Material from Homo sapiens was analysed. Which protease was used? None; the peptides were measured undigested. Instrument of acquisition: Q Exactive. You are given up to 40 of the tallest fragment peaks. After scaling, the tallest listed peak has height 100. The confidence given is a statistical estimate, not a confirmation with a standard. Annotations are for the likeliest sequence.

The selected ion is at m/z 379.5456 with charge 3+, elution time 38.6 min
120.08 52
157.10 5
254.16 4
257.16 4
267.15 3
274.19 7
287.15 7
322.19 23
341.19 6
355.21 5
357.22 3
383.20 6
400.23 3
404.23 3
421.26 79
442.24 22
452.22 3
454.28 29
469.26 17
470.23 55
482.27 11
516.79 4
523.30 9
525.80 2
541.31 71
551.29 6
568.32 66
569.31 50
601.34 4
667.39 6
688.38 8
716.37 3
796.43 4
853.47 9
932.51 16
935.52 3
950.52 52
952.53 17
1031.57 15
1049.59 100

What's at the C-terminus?
Valine, V.

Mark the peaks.
- y8, 1049.59
- y3, 421.26
- y4, 568.32
- b4, 470.23
- a4, 442.24
- y7, 952.53
- y8-H2O, 1031.57
- int(PREV), 482.27
- a6, 688.38
- y2, 274.19
- b3, 341.19
- int(PRE), 383.20
- b5-H2O, 551.29
- y5, 667.39
- a2, 157.10
- y2-NH3, 257.16
- int(PR), 254.16
- y6, 796.43
- b4-H2O, 452.22
- b6, 716.37
- y3-NH3, 404.23

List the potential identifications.
1) SPREVFFRV (prob. 99%)

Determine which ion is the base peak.
At m/z 1049.59 the ion is y8, which denotes the last 8 residues (PREVFFRV), charge 1+.

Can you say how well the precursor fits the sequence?
Taking 379.5452 as the calculated m/z, the error equals +1.0 ppm.

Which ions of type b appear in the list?
b3, b4 and b6.

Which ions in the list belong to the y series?
y2, y3, y4, y5, y6, y7 and y8.